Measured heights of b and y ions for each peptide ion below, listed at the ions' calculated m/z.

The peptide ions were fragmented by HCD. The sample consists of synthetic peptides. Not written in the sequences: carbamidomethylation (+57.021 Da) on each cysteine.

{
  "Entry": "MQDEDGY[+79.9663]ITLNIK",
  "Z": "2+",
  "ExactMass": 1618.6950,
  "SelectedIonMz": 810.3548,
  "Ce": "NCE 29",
  "peak_list": [[260.1064, 1000, "b2+"], [1360.6031, 840, "y11+"], [1116.5337, 710, "y9+"], [588.3715, 630, "y5+"], [1001.5067, 520, "y8+"], [374.2398, 430, "y3+"], [375.1333, 420, "b3+"], [1245.5763, 270, "y10+"], [147.1128, 260, "y1+"], [944.4853, 240, "y7+"], [504.1759, 220, "b4+"], [701.4556, 190, "y6+"], [260.1969, 180, "y2+"], [487.3239, 150, "y4+"]]
}

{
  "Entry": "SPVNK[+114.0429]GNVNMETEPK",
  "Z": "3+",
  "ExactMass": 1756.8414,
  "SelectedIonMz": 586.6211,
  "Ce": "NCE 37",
  "peak_list": [[244.1656, 1000, "y2+"], [848.3818, 300, "y7+"], [734.3389, 280, "y6+"], [185.0921, 270, "b2+"], [603.2985, 240, "y5+"], [474.2558, 230, "y4+"], [147.1128, 170, "y1+"], [284.1605, 90, "b3+"], [1118.5146, 90, "y10+"], [811.4057, 80, "b7+"], [697.3628, 70, "b6+"], [640.3413, 60, "b5+"], [947.4503, 60, "y8+"], [373.2082, 40, "y3+"], [910.4741, 40, "b8+"]]
}

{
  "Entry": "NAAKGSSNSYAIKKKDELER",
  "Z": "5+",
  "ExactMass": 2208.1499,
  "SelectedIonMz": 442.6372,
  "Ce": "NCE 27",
  "peak_list": [[493.9437, 1000, "y12+++"], [615.3643, 530, "y10++"], [531.9580, 450, "y13+++"], [464.9330, 390, "y11+++"], [608.9865, 350, "y16+++"], [523.3036, 330, "y8++"], [555.2969, 310, "b16+++"], [579.8457, 240, "y9++"], [410.5786, 230, "y10+++"], [560.9687, 230, "y14+++"], [175.1190, 220, "y1+"], [459.2562, 200, "y7++"], [696.8959, 180, "y11++"], [546.2882, 170, "y4+"], [186.0873, 120, "b2+"], [740.4119, 120, "y12++"], [395.2087, 100, "y6++"], [417.2456, 100, "y3+"], [661.3151, 90, "y5+"], [598.3111, 80, "b17+++"], [789.4101, 80, "y6+"], [386.8995, 60, "y9+++"], [304.1616, 50, "y2+"], [589.9794, 50, "y15+++"], [917.5051, 50, "y7+"], [349.2049, 30, "y8+++"], [442.2408, 30, "b5+"], [797.4334, 30, "y13++"], [257.1244, 20, "b3+"]]
}

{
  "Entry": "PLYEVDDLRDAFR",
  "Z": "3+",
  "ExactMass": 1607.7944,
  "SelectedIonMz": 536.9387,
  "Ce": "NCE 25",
  "peak_list": [[699.8361, 1000, "y11++"], [389.2219, 390, "y6++"], [756.3781, 270, "y12++"], [211.1441, 160, "b2+"], [618.3044, 140, "y10++"], [553.7831, 70, "y9++"], [832.3723, 70, "b7+"], [446.7354, 50, "y7++"], [374.2074, 30, "b3+"], [503.2500, 30, "b4+"], [504.2489, 30, "y8++"], [393.2245, 20, "y3+"], [602.3184, 10, "b5+"]]
}

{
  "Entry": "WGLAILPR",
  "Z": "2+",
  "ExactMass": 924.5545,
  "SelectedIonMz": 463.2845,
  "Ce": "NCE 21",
  "peak_list": [[569.3770, 1000, "y5+"], [739.4825, 650, "y7+"], [498.3398, 620, "y4+"], [244.1080, 600, "b2+"], [682.4610, 410, "y6+"], [385.2558, 400, "y3+"], [357.1921, 350, "b3+"], [428.2292, 230, "b4+"], [272.1717, 140, "y2+"], [541.3133, 110, "b5+"], [341.7342, 80, "y6++"], [654.3973, 30, "b6+"], [175.1190, 10, "y1+"]]
}

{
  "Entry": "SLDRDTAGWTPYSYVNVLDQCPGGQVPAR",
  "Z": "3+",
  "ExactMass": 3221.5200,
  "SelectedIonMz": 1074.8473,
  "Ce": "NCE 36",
  "peak_list": [[781.4315, 1000, "y8+"], [343.2088, 810, "y3+"], [1103.5116, 430, "b10+"], [1069.5208, 340, "y10+"], [1184.5477, 320, "y11+"], [941.4622, 310, "y9+"], [175.1190, 300, "y1+"], [1297.6317, 290, "y12+"], [1002.4639, 280, "b9+"], [442.2773, 160, "y4+"], [684.3787, 140, "y7+"], [816.3846, 130, "b8+"], [1060.5151, 130, "y19++"], [1510.7430, 120, "y14+"], [627.3573, 100, "y6+"], [587.2784, 90, "b5+"], [391.2194, 70, "y8++"], [759.3632, 70, "b7+"], [1077.5105, 60, "b19++"], [1396.7002, 60, "y13+"], [688.3260, 50, "b6+"], [1363.6277, 50, "b12+"], [570.3358, 40, "y5+"], [1450.6598, 40, "b13+"], [201.1234, 30, "b2+"], [472.2514, 30, "b4+"], [552.2595, 30, "b10++"], [1609.8115, 30, "y15+"], [246.1561, 20, "y2+"], [471.2347, 20, "y9++"], [600.7858, 20, "b11++"], [807.3652, 20, "b14++"], [930.4571, 20, "y17++"], [1221.5552, 20, "b21++"], [1613.7230, 20, "b14+"], [682.3175, 10, "b12++"], [1200.5643, 10, "b11+"], [1712.7915, 10, "b15+"]]
}

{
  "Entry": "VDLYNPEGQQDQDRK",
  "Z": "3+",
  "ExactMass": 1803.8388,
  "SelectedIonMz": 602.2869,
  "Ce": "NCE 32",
  "peak_list": [[600.7838, 1000, "y10++"], [657.8053, 370, "y11++"], [215.1026, 230, "b2+"], [739.3369, 190, "y12++"], [1200.5603, 180, "y10+"], [974.4650, 160, "y8+"], [328.1867, 120, "b3+"], [795.8790, 120, "y13++"], [853.3925, 120, "y14++"], [303.2139, 110, "y2+"], [546.2994, 90, "y4+"], [487.7361, 80, "y8++"], [789.3849, 70, "y6+"], [552.2574, 60, "y9++"], [661.3264, 60, "y5+"], [1103.5076, 60, "y9+"], [917.4435, 40, "y7+"], [418.2408, 30, "y3+"], [1314.6033, 30, "y11+"], [147.1128, 20, "y1+"], [605.2930, 10, "b5+"]]
}

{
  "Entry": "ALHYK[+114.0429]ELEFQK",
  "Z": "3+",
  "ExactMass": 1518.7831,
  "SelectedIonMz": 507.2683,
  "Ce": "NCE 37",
  "peak_list": [[322.1874, 1000, "b3+"], [422.2398, 510, "y3+"], [551.2824, 420, "y4+"], [147.1128, 330, "y1+"], [275.1714, 240, "y2+"], [485.2507, 240, "b4+"], [664.3665, 230, "y5+"], [243.1290, 180, "b4++"], [793.4091, 140, "y6+"], [185.1284, 80, "b2+"], [668.3382, 60, "y9++"], [727.3886, 50, "b5+"], [856.4312, 50, "b6+"], [364.1979, 20, "b5++"], [397.2082, 20, "y6++"], [428.7192, 20, "b6++"], [1035.5469, 20, "y7+"], [1098.5579, 20, "b8+"], [1198.6102, 20, "y8+"], [332.6869, 10, "y5++"], [969.5153, 10, "b7+"]]
}

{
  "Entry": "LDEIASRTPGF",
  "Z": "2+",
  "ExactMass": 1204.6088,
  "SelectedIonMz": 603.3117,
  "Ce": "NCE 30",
  "peak_list": [[735.3784, 1000, "y7+"], [358.1609, 620, "b3+"], [229.1183, 460, "b2+"], [664.3413, 450, "y6+"], [848.4625, 310, "y8+"], [320.1605, 250, "y3+"], [166.0863, 210, "y1+"], [977.5051, 180, "y9+"], [886.4629, 160, "b8+"], [1092.5320, 130, "y10+"], [577.3093, 90, "y5+"], [471.2449, 80, "b4+"], [785.4152, 70, "b7+"], [421.2082, 50, "y4+"], [223.1077, 30, "y2+"], [368.1928, 30, "y7++"], [1040.5371, 30, "b10+"]]
}

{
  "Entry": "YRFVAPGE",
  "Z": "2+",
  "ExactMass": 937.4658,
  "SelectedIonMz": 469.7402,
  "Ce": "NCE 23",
  "peak_list": [[637.3456, 1000, "b5+"], [302.1347, 700, "y3+"], [566.3085, 130, "b4+"], [791.4199, 130, "b7+"], [373.1718, 100, "y4+"], [148.0604, 80, "y1+"], [367.7029, 70, "b6++"], [396.2136, 30, "b7++"], [205.0819, 20, "y2+"]]
}

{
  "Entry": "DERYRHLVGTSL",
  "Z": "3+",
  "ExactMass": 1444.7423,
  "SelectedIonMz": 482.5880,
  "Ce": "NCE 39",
  "peak_list": [[132.1019, 1000, "y1+"], [110.0706, 610, "H immonium"], [219.1339, 470, "y2+"], [429.2043, 400, "b6++"], [485.7463, 400, "b7++"], [563.7913, 340, "b9++"], [535.2805, 230, "b8++"], [614.3151, 120, "b10++"], [360.6748, 90, "b5++"], [401.1779, 90, "b3+"], [720.3423, 90, "b5+"], [657.8311, 60, "b11++"], [245.0768, 20, "b2+"], [441.7614, 20, "y8++"]]
}

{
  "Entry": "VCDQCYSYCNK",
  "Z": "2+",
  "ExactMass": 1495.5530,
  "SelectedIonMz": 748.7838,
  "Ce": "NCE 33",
  "peak_list": [[671.2817, 1000, "y5+"], [421.1864, 900, "y3+"], [260.1064, 890, "b2+"], [1237.4612, 860, "y9+"], [994.3757, 790, "y7+"], [834.3451, 720, "y6+"], [584.2497, 620, "y4+"], [261.1557, 490, "y2+"], [375.1333, 340, "b3+"], [1122.4343, 280, "y8+"], [147.1128, 160, "y1+"], [503.1919, 130, "b4+"], [1397.4919, 110, "y10+"], [699.2496, 100, "y10++"], [663.2225, 70, "b5+"], [561.7208, 30, "y8++"], [826.2858, 20, "b6+"]]
}

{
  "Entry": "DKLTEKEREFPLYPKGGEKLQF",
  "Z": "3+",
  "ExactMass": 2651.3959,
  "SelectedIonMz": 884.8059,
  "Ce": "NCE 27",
  "peak_list": [[825.4303, 1000, "b13++"], [1003.5571, 520, "y9+"], [502.2822, 400, "y9++"], [743.8986, 280, "b12++"], [1180.1365, 280, "b20++"], [294.1448, 200, "y2+"], [638.8303, 200, "b10++"], [1148.6023, 200, "y19++"], [778.4094, 160, "y7+"], [1123.5944, 160, "b19++"], [244.1292, 120, "b2+"], [357.2133, 120, "b3+"], [583.8138, 120, "y10++"], [1205.1443, 120, "y20++"], [166.0863, 80, "y1+"], [687.3566, 80, "b11++"], [688.8823, 80, "y12++"], [762.4165, 80, "y13++"], [873.9567, 80, "b14++"], [904.9883, 80, "y15++"], [906.5043, 80, "y8+"], [969.5096, 80, "y16++"], [1033.5571, 80, "y17++"], [1098.0784, 80, "y18++"], [1166.6205, 80, "y10+"], [407.2289, 40, "y3+"], [458.2609, 40, "b4+"], [535.3239, 40, "y4+"], [587.3035, 40, "b5+"], [938.0042, 40, "b15++"], [1276.6532, 40, "b10+"]]
}

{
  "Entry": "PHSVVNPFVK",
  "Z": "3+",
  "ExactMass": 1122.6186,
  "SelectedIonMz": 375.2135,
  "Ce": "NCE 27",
  "peak_list": [[490.3024, 1000, "y4+"], [421.2194, 740, "b4+"], [245.6548, 490, "y4++"], [520.2878, 430, "b5+"], [235.1190, 410, "b2+"], [604.3453, 270, "y5+"], [147.1128, 240, "y1+"], [246.1812, 220, "y2+"], [322.1510, 220, "b3+"], [393.2496, 170, "y3+"], [634.3307, 120, "b6+"], [211.1133, 50, "b4++"], [317.6690, 30, "b6++"], [513.7902, 30, "y9++"], [703.4138, 30, "y6+"], [302.6763, 20, "y5++"]]
}